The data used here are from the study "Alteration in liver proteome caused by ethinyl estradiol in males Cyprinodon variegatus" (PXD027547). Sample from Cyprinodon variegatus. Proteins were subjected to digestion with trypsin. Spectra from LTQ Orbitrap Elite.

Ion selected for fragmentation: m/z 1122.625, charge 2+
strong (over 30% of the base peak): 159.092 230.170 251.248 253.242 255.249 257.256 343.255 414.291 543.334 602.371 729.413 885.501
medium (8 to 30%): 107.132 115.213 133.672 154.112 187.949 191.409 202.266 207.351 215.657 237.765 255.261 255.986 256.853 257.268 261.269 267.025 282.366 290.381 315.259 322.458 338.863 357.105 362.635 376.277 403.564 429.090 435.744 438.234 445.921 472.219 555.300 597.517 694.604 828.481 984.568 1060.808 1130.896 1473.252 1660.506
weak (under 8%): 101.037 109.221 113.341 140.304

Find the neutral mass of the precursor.
Mass (neutral) 2243.235 Da, computed as (m/z − 1.00728) × 2.

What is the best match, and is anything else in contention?
(tmt)-LAEWVGVQSVSAWPEK(tmt) - very strong, 99%

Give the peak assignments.
ion	m/z
immonium W	159.092
tag ion	230.170
a1	315.259
b1	343.255
y1	376.277
b2	414.291
internal EWVG	472.219
b3	543.334
y3	602.371
b4	729.413
b5	828.481
b6	885.501
b7	984.568

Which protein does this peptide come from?
Cytosolic non-specific dipeptidase (A0A3Q2FMK7), residues 22 to 37.